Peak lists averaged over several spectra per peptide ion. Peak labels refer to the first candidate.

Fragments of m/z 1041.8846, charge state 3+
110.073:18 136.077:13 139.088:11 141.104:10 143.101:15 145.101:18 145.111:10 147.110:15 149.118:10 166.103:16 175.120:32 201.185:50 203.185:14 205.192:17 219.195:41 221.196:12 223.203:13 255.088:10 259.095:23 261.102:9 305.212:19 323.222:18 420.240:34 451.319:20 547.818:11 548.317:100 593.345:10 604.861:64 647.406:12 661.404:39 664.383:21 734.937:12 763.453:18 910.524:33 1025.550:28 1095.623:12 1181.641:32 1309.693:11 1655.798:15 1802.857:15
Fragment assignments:
  175.120 y1 +R
  593.345 y5
  664.383 y6 +A
  763.453 y7 +V
  910.524 y8 +F
  1025.550 y9 +D
  1181.641 y11 +GV
  1309.693 y12 +Q
  1655.798 y15 +GC[Carbamidomethyl]E
  1802.857 y16 +F
  420.240 b1 +[iTRAQ8plex]-D
  1095.623 b4 +K[iTRAQ8plex]QD
  548.317 b4²⁺
  604.861 b5²⁺ +L
  661.404 b6²⁺ +I
  734.937 b7²⁺ +F
  305.212 cleaved tag
Interpretation: [iTRAQ8plex]-DK[iTRAQ8plex]QDLIFGC[Carbamidomethyl]EQGVDFVAASFIR, almost certain
Modified residues: an iTRAQ 8-plex tag on the N-terminus, an iTRAQ 8-plex tag on K2 and carbamidomethylation on C9; Formula: C126[13C]14H219N35[15N]2O41S; Theoretical neutral mass: 3122.6320 Da; Cleavages seen: 13 of 21; Source protein: Pyruvate kinase I (pykF, P0AD61); Position in protein: 174-195; Organism: Escherichia coli; Stretches of unproven order: K2-D4, G8-E10, G12-V13, A18-I21

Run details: This one is from Escherichia coli. These are HCD spectra.